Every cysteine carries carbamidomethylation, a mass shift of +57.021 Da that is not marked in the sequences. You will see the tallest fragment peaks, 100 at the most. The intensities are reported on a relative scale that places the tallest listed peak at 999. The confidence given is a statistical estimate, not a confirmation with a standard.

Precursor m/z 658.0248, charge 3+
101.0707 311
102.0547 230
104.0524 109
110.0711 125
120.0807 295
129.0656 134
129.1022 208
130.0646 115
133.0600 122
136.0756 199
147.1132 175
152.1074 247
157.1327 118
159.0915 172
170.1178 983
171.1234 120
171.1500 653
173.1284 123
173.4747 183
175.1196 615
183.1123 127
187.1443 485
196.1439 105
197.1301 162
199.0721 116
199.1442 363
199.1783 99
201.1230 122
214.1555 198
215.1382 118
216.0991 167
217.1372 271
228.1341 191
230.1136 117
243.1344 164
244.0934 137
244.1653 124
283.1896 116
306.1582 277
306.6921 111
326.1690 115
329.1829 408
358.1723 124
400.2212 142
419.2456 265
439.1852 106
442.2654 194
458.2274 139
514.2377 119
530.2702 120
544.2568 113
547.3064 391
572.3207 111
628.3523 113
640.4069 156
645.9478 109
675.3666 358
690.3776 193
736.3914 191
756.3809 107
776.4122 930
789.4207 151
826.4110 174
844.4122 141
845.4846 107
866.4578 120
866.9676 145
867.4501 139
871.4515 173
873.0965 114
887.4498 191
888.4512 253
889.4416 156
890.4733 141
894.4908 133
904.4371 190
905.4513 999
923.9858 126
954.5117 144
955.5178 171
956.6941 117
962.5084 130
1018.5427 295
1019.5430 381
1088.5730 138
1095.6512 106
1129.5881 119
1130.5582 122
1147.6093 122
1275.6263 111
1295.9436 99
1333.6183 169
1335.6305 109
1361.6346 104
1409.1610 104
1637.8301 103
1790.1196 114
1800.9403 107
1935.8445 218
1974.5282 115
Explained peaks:
175.1196 y1
306.1582 y2
419.2456 y3
547.3064 y4
675.3666 y5
776.4122 y6
905.4513 y7
1018.5427 y8
887.4498 y14^2
199.1442 b2
640.4069 b5
954.5117 b8
530.2702 y4-NH3
1129.5881 y9-NH3
890.4733 b15-H2O^2
171.1500 a2
358.1723 int TQQ
400.2212 int NK[hydroxyisobutyryl]A
442.2654 int LNK[hydroxyisobutyryl]
101.0707 Imm-Q
102.0547 Imm-E
104.0524 Imm-M
955.5178 b8+i
Shortlist:
  VVLNK[hydroxyisobutyryl]ADQIETQQLMR (confidence 90%)
Modified residues: hydroxyisobutyrylation on K5; Formula: C84H146N24O28S; Monoisotopic mass: 1971.0459 Da; Precursor error: +3.4 ppm; Backbone bonds with an ion: 10 of 15; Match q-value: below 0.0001; Measured neutral mass: 1971.053 Da

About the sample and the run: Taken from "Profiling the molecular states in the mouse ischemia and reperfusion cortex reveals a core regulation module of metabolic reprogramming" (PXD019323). The sample originates from Mus musculus. Proteolysis was carried out with trypsin. How were the spectra acquired? On Q Exactive Plus, using HCD.